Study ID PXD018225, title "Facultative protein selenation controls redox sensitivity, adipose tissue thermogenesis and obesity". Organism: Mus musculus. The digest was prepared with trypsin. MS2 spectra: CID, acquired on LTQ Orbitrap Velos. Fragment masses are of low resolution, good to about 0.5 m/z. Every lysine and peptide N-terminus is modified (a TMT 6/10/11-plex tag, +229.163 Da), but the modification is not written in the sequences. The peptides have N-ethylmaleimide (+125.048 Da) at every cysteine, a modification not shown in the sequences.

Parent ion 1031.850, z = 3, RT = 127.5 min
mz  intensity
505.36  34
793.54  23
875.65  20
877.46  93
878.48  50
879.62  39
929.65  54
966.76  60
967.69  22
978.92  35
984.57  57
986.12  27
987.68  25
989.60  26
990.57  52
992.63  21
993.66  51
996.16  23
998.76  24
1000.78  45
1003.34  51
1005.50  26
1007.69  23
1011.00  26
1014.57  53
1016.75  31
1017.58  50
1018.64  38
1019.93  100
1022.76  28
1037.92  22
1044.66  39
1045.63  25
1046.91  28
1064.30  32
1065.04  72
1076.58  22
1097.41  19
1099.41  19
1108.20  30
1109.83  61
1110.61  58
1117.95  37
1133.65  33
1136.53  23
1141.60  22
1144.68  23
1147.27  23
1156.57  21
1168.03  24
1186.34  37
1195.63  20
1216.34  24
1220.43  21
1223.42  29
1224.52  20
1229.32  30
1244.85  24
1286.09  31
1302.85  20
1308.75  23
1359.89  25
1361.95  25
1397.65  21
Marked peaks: y2 (505.36), y7 (966.76), y7 13C (967.69), a6 (989.60), b6 (1017.58), b6 13C (1018.64), b16++ (1064.30), b20-H2O++ (1229.32)
Candidate peptides:
#1 LCYVALDFEQEM(ox)ATAASSSSLEK picked at isotope +1 [tentative, 50%]
Precursor neutral mass: 3092.528 Da (M+1 peak)